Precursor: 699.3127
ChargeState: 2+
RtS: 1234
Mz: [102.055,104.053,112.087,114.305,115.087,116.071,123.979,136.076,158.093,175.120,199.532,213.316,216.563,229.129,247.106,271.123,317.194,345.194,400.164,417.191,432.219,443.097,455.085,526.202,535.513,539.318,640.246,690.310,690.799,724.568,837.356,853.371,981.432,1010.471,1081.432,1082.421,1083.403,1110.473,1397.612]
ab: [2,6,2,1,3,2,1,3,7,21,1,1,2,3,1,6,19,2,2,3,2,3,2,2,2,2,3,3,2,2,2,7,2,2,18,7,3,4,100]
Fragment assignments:
mz,ion
175.120,y1 +R
317.194,y3 +AA
432.219,y4 +D
690.310,y6 +EE
853.371,y7 +Y
981.432,y8 +Q
1110.473,y9 +E
417.191,b3 +MRE
837.356,b6 +QYE
1081.432,b8 +ED
158.093,y1-NH3
229.129,y2-NH3
271.123,b2-NH3
400.164,b3-NH3
690.799,precursor-NH3 2+
1397.612,precursor
102.055,immonium E
104.053,immonium M
112.087,immonium R-NH3
136.076,immonium Y
Best match: MREQYEEDAAR - very strong, 99%
Mods: none; Formula: C56H88N18O22S; Bonds covered: 8 of 10; Measured neutral mass: 1396.611 Da; Residues whose order the peaks leave open: M1-R2

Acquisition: Enzyme used for proteolysis: trypsin. Tandem mass spectra were obtained on Q Exactive.